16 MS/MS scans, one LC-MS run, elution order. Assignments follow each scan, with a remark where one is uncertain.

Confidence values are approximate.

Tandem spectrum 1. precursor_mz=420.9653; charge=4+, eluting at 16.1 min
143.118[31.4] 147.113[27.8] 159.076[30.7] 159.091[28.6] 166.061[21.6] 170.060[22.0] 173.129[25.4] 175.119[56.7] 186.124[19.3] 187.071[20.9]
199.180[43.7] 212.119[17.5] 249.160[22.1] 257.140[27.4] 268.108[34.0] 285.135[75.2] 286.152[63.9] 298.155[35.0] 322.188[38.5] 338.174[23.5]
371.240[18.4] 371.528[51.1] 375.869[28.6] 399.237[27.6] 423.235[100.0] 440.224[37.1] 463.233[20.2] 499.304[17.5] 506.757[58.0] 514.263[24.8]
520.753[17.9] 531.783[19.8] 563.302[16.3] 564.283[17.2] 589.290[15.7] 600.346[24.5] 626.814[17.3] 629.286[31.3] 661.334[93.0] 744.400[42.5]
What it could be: unidentified

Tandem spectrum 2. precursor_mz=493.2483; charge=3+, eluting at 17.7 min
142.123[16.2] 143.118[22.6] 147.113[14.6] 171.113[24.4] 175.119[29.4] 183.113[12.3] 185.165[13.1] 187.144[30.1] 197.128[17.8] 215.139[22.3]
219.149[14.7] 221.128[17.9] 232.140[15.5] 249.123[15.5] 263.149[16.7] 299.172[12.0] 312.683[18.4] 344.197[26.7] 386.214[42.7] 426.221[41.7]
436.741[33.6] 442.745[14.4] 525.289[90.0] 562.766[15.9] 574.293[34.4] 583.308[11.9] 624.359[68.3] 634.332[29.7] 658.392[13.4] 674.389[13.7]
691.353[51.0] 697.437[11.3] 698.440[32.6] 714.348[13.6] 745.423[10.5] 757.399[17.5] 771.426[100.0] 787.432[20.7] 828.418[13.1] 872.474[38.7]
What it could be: unidentified

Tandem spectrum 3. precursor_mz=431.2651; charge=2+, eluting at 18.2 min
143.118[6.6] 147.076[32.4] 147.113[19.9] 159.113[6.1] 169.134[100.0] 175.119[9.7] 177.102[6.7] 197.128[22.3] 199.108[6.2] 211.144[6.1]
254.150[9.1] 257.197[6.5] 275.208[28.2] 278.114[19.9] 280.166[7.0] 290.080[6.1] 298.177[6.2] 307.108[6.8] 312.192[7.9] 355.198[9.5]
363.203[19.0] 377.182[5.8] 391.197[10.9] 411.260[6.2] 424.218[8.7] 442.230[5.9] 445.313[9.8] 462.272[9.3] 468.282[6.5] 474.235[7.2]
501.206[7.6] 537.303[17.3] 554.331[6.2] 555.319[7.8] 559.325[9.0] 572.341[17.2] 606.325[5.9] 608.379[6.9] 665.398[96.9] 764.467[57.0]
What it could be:
* YGGLVPKK [60%]
* PVKNLYK [15%]
* none of these [25%]
Another sequence also explains some of the peaks.
Annotated peaks for the leading candidate: [(147.11, "y1"), (257.20, "y2-H2O"), (275.21, "y2"), (278.11, "b3"), (363.20, "a4"), (391.20, "b4")]

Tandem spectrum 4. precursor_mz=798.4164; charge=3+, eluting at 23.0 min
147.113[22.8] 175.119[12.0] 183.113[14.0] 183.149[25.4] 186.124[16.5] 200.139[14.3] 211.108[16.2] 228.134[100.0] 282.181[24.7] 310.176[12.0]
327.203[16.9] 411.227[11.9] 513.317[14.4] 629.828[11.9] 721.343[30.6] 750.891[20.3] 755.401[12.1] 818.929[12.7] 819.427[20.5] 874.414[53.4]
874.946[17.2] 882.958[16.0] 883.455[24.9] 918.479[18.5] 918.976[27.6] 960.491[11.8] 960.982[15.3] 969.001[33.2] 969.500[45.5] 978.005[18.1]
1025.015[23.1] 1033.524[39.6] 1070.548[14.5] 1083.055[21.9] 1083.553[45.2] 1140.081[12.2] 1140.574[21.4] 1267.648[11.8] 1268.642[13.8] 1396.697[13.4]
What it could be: no peptide assigned

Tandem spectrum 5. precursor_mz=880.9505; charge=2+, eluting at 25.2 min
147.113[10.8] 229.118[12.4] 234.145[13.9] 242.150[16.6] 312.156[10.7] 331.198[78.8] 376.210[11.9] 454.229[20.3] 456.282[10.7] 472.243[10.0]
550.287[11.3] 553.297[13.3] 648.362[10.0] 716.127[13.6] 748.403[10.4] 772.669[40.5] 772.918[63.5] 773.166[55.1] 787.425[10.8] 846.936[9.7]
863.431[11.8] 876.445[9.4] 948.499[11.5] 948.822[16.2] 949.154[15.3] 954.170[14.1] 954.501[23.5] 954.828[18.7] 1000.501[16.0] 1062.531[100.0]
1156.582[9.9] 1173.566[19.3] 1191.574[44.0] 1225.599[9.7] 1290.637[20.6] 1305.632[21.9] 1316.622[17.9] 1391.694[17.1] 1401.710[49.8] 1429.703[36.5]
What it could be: unknown

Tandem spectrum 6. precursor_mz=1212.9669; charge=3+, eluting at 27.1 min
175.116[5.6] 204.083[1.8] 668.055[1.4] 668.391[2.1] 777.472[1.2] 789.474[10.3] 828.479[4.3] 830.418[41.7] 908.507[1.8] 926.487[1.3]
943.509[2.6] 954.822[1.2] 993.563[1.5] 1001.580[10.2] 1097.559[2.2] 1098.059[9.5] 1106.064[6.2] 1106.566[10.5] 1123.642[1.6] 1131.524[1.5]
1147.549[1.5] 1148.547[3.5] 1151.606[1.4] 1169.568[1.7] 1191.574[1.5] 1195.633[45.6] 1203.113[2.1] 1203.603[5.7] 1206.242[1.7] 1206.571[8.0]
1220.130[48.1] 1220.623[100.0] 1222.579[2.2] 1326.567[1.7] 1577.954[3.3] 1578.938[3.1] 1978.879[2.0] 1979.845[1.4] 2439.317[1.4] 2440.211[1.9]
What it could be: not identified

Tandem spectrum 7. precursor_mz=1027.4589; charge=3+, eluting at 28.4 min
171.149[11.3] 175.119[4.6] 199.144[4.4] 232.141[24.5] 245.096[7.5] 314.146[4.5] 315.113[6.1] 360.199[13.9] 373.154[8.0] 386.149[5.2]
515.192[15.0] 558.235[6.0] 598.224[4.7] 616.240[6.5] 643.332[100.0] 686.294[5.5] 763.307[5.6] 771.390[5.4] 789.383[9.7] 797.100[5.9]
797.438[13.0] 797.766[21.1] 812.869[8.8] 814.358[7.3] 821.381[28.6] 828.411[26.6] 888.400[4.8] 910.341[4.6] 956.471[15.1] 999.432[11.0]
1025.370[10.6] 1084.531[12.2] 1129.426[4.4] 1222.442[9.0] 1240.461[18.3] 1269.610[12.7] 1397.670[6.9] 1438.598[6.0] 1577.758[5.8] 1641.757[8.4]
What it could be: none found

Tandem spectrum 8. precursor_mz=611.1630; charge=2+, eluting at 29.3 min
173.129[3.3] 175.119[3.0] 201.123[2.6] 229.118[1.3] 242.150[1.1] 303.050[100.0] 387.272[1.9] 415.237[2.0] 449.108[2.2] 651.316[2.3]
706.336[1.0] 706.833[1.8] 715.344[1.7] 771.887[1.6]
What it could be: no peptide assigned

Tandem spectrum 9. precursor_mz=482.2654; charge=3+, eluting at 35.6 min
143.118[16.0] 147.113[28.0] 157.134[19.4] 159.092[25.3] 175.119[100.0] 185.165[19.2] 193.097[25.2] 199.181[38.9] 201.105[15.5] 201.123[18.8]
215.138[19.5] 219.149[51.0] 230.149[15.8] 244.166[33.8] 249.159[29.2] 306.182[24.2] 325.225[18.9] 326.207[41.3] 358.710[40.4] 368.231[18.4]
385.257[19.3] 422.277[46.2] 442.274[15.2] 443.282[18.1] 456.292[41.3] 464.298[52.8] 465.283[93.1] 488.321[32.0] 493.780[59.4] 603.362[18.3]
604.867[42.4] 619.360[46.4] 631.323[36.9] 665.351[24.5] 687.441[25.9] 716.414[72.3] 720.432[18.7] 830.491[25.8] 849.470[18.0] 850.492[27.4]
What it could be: no confident match

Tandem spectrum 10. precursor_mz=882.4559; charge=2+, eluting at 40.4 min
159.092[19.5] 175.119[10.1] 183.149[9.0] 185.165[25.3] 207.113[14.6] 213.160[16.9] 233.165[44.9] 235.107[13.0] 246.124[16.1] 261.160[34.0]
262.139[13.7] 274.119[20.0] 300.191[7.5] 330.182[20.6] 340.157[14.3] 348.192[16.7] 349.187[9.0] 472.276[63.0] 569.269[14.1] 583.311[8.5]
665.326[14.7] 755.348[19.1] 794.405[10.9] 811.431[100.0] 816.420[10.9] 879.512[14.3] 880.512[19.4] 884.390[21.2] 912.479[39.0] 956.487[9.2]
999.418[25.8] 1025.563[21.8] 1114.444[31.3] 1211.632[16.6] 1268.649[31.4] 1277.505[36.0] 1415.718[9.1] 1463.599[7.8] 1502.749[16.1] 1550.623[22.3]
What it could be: no peptide assigned
Part of the spectrum fits: IFSFGGELTPNQPIDK/2 at m/z 881.96, with b2 261.16, y2 262.14, b3 348.19, y4 472.28, y7 811.43, y8 912.48, y9 1025.56, y11 1211.63, y12 1268.65, y13 1415.72, y14 1502.75

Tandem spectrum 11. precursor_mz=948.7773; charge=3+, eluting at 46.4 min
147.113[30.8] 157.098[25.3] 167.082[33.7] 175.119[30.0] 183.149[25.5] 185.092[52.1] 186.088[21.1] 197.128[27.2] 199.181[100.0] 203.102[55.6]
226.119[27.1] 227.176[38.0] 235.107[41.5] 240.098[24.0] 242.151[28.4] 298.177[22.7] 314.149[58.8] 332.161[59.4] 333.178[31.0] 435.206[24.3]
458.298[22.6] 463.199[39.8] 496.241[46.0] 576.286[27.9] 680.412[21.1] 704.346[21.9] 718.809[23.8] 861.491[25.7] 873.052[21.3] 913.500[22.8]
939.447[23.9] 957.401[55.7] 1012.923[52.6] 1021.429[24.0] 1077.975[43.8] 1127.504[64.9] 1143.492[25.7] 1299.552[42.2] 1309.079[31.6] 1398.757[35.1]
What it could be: unidentified

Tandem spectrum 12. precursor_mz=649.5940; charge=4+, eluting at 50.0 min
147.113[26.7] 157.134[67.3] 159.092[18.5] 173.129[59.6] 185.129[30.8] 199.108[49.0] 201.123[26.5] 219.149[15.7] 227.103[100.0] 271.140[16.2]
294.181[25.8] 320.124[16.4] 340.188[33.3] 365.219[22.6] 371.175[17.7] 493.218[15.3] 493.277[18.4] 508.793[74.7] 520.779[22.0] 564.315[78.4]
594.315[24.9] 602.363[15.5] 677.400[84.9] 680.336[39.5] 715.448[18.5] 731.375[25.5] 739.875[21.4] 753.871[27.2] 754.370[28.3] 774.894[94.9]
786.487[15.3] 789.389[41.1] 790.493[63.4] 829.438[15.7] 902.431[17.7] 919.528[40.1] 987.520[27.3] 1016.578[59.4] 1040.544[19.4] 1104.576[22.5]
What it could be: unidentified

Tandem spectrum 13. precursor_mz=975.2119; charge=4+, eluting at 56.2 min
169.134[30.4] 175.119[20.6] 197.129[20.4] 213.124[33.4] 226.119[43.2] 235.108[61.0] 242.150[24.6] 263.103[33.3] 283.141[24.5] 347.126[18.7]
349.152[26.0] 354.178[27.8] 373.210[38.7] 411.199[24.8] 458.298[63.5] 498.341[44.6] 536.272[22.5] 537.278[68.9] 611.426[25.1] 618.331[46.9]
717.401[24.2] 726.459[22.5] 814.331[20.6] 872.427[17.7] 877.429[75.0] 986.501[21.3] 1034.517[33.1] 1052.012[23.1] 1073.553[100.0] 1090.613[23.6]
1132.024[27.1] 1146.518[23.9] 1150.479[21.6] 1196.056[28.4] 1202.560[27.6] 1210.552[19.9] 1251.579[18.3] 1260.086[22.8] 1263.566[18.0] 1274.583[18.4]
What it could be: no confident match

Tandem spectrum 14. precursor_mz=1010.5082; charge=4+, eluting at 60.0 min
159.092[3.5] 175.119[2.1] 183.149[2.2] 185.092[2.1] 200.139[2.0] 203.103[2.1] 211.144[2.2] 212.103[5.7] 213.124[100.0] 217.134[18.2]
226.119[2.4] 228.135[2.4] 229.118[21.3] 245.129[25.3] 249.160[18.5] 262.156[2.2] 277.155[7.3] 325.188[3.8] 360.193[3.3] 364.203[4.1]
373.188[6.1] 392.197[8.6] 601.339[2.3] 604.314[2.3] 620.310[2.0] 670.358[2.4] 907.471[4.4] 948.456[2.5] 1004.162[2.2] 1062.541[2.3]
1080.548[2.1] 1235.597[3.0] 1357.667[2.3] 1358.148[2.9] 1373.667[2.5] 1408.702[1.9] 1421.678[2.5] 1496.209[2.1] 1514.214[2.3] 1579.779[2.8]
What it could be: unknown

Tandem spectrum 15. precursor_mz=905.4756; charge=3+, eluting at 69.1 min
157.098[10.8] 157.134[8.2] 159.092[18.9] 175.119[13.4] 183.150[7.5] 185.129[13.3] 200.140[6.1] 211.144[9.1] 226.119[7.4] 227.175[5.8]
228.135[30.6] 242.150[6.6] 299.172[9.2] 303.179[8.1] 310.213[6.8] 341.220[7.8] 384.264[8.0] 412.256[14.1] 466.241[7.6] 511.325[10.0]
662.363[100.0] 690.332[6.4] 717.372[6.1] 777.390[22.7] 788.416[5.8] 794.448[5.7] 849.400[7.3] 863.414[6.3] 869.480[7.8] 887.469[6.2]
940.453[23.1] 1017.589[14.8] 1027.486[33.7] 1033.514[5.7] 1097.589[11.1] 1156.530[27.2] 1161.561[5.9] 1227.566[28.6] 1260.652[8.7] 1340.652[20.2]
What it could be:
* GVALAVTDAALDYILAESYDPVSLFT [90%]
Mass error: +11.5 ppm; Matched intensity: 20%
Annotated peaks: [(157.10, "b2"), (200.14, "a3"), (228.14, "b3"), (341.22, "b4"), (384.26, "a5"), (412.26, "b5"), (511.33, "b6"), (869.48, "b10"), (1097.59, "b12"), (1260.65, "b13")]

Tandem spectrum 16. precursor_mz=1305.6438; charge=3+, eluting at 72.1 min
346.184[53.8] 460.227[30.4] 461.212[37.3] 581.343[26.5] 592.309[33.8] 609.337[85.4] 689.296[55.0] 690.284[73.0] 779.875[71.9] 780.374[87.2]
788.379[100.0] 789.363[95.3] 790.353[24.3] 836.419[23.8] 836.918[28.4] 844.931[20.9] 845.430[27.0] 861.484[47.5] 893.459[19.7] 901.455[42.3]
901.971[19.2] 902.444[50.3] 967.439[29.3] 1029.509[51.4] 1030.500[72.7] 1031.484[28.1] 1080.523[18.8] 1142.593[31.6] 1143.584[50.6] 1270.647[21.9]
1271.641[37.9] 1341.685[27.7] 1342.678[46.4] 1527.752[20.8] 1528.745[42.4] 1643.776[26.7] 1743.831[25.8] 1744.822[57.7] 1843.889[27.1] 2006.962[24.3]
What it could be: no confident match

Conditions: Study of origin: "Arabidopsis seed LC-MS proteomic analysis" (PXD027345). The sample is from Arabidopsis thaliana. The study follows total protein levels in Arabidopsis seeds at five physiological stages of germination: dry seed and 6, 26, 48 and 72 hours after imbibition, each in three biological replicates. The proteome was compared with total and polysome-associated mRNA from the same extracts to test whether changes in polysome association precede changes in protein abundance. Freeze-dried seeds extracted in Tris/sucrose/KCl/MgCl2 buffer with cycloheximide and chloramphenicol; chloroform/methanol precipitation; tryptic digest; Oasis HLB SPE cleanup; nanoAcquity 2-D UPLC coupled to Q Exactive HF. The sample: strain: Columbia-0; material: germinating seeds; genotype: wild type; extract: total protein, chloroform/methanol precipitation, tryptic digest. The digestion used trypsin. Data were collected with HCD fragmentation on Q Exactive HF.